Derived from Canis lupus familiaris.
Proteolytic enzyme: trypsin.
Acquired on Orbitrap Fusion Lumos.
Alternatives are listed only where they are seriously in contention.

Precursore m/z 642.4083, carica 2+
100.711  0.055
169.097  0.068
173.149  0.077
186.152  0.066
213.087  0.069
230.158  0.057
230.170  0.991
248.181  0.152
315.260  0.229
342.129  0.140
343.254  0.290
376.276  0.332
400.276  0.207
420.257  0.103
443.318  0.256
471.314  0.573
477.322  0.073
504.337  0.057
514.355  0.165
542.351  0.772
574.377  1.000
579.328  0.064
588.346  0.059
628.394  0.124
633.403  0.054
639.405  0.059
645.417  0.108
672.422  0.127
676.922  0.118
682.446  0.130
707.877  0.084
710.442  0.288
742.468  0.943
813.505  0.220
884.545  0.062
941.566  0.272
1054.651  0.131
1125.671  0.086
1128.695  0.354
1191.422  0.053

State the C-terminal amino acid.
Lysine, symbol K.

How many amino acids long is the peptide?
Its length is 9 residues.

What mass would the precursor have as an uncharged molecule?
The calculation (m/z − 1.00728) × 2 returns 1282.802 Da.

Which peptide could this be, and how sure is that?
{"[+229.1629]-LGAAPAPTK[+229.1629]": "99%"}

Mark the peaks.
169.097	internal AP
230.170	intact tag
315.260	a1
343.254	b1
376.276	y1
400.276	b2
443.318	a3
471.314	b3
477.322	y2
514.355	a4
542.351	b4
574.377	y3
628.394	y4-NH3
633.403	prec-H2O(2+)
639.405	b5
645.417	y4
682.446	a6
710.442	b6
742.468	y5
813.505	y6
884.545	y7
941.566	y8

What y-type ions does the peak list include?
y1, y2, y3, y4, y5, y6, y7 and y8.

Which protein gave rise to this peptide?
Vacuolar protein sorting-associated protein 18 homolog (VPS18, A0A8P0P4C9), residues 938 to 946; the same sequence is also encoded elsewhere (other genes: 1).

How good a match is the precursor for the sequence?
That is an error of +0.5 ppm, since the calculated m/z is 642.4080.